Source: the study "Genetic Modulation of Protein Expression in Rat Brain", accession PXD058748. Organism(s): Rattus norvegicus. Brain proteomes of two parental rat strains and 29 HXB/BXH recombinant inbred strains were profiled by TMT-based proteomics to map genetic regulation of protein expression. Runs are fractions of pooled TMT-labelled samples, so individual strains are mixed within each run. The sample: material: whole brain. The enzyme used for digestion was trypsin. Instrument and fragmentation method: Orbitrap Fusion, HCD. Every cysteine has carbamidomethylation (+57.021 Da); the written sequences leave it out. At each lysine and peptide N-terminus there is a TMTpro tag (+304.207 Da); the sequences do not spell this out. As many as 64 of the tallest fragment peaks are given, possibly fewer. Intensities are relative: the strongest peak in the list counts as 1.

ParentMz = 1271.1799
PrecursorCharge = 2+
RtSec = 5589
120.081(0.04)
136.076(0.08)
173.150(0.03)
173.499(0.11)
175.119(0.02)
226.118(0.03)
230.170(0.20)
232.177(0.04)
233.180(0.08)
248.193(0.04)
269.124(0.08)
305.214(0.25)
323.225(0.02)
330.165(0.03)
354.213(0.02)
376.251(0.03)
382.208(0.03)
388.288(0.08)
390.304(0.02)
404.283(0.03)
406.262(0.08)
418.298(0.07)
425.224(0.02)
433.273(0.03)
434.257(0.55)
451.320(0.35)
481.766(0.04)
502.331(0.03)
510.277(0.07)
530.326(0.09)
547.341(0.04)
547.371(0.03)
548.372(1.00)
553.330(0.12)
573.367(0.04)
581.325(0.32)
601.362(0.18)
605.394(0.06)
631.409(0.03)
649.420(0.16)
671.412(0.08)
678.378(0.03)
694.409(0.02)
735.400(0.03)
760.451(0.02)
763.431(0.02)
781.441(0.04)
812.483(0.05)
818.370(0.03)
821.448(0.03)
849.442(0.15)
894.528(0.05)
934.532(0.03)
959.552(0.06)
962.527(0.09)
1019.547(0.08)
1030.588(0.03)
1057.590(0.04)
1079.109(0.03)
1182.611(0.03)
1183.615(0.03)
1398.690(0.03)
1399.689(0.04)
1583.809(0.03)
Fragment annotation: 120.081 Imm-F, 136.076 Imm-Y, 269.124 PGN internal, 305.214 tag ion, 330.165 SEL internal, 382.208 PGNL internal, 406.262 a1, 434.257 b1, 451.320 y1, 548.372 y2, 553.330 a2, 581.325 b2, 631.409 y3-H2O, 649.420 y3, 678.378 b3, 735.400 b4, 812.483 y4, 821.448 a5, 849.442 b5, 934.532 a6, 959.552 y5, 962.527 b6, 1019.547 b7, 1030.588 y6, 1182.611 b8, 1183.615 b8 13C, 1398.690 b10, 1399.689 b10 13C
Proposed peptide: EFPGNLGYSELAFYTPK
P(correct): 99%
PTMs: only the fixed ones | Formula: C108[13C]14H179N21[15N]4O33 | Share of listed intensity explained: 68% | Backbone bonds with an ion: 15 of 16 | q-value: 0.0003 | Protein match: Vacuolar protein sorting-associated protein 18 homolog (Vps18, F7F0E9) | Protein positions: 260-276 | Organism: Rattus norvegicus | Neutral mass: 2540.345 Da | Order not fixed by the main ion series: S9-E10